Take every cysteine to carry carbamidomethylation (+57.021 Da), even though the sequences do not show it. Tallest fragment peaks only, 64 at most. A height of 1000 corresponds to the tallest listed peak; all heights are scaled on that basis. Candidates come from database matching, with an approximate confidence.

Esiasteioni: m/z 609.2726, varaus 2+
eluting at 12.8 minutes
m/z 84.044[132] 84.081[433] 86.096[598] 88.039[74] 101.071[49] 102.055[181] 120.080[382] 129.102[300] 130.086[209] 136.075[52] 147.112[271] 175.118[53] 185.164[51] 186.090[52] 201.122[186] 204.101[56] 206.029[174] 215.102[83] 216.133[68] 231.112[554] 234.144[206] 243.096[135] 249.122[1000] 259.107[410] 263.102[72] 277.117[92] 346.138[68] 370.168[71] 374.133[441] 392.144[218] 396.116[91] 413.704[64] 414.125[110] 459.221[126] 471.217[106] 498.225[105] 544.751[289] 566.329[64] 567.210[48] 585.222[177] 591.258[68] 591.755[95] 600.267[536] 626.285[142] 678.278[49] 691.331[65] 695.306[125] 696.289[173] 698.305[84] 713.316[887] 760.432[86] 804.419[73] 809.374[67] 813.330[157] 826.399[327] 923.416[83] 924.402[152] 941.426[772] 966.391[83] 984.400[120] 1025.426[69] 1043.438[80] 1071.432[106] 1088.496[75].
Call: no peptide assigned

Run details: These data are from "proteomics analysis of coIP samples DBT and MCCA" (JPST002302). Derived from Mus musculus. Sample details: genotype: wild type; treatment: anti-DBT antibody pull-down. Proteins were digested with trypsin. Fragment spectra were generated by HCD and measured on Q Exactive.